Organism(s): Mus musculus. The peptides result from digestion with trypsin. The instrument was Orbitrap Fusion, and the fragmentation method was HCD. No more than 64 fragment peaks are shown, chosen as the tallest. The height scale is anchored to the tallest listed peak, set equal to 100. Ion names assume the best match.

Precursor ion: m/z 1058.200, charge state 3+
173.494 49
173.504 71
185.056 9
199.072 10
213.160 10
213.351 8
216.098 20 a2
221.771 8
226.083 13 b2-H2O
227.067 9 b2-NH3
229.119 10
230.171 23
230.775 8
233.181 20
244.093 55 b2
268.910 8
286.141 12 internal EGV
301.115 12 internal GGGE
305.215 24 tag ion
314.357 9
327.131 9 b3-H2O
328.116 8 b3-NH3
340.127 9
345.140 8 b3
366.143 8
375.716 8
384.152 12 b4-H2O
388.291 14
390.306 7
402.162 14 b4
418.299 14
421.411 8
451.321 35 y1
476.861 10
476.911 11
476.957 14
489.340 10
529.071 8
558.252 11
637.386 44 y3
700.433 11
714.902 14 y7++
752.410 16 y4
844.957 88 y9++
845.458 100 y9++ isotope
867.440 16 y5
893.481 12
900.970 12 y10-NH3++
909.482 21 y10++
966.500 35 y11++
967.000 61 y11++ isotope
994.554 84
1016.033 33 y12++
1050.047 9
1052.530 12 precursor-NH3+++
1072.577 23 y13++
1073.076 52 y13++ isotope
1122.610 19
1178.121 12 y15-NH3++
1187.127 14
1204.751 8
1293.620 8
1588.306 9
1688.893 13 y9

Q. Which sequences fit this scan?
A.
* NETGGGEGVEVLVNEPYEK(tmtpro)DDGEK(tmtpro)	99%

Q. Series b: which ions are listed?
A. b2, b3 and b4.